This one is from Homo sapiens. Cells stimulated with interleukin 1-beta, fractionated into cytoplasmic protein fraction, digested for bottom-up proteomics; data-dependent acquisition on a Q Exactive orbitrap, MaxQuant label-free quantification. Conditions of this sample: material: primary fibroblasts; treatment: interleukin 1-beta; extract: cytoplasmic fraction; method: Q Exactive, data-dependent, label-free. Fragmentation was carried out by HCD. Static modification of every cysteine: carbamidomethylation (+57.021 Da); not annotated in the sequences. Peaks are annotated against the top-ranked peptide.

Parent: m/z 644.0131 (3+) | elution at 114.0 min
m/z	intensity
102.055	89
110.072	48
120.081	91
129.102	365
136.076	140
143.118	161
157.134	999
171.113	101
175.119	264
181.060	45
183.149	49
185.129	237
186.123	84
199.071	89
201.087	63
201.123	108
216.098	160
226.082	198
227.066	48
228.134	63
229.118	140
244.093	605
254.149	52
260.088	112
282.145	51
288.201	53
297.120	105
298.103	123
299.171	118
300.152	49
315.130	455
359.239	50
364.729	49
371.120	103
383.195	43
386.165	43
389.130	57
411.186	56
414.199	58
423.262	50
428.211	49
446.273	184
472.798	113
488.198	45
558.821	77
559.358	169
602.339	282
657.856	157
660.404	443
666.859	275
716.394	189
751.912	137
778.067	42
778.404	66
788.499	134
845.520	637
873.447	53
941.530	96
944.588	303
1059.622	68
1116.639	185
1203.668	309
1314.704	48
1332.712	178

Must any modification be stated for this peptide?
None to report.

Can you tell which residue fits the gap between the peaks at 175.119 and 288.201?
The step is 113.082; leucine or isoleucine (L/I) has residue mass 113.084 and matches it.

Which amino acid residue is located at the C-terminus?
Arginine, symbol R.

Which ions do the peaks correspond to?
175.119 -> y1, 288.201 -> y2, 359.239 -> y3, 446.273 -> y4, 559.358 -> y5, 660.404 -> y6, 788.499 -> y7, 845.520 -> y8, 423.262 -> y8++, 944.588 -> y9, 472.798 -> y9++, 1059.622 -> y10, 1116.639 -> y11, 558.821 -> y11++, 1203.668 -> y12, 602.339 -> y12++, 1332.712 -> y13, 666.859 -> y13++, 716.394 -> y14++, 751.912 -> y15++, 873.447 -> y17++, 185.129 -> b2, 299.171 -> b3, 428.211 -> b4, 1314.704 -> y13-H2O, 657.856 -> y13-H2O++, 282.145 -> b3-NH3, 411.186 -> b4-NH3, 157.134 -> a2, 143.118 -> int AV-CO, 171.113 -> int AV, 186.123 -> int GK, 201.087 -> int EA, 201.123 -> int LS, 216.098 -> int NE-CO, 226.082 -> int NE-H2O, 228.134 -> int IN, 229.118 -> int VE, 244.093 -> int NE, 260.088 -> int SGD, 297.120 -> int NEA-H2O, 315.130 -> int NEA, 389.130 -> int ESGD, 414.199 -> int NEAV, 102.055 -> E immonium

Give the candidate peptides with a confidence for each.
AINEAVESGDVGKTLSALR
Certainty: almost certain

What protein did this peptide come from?
Ras GTPase-activating-like protein IQGAP1 (IQGAP1, P46940), residues 629 to 647.

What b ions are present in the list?
b2, b3 and b4.

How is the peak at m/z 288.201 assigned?
m/z 288.201 is assigned as y2, that is, the last 2 residues (LR), charge 1+.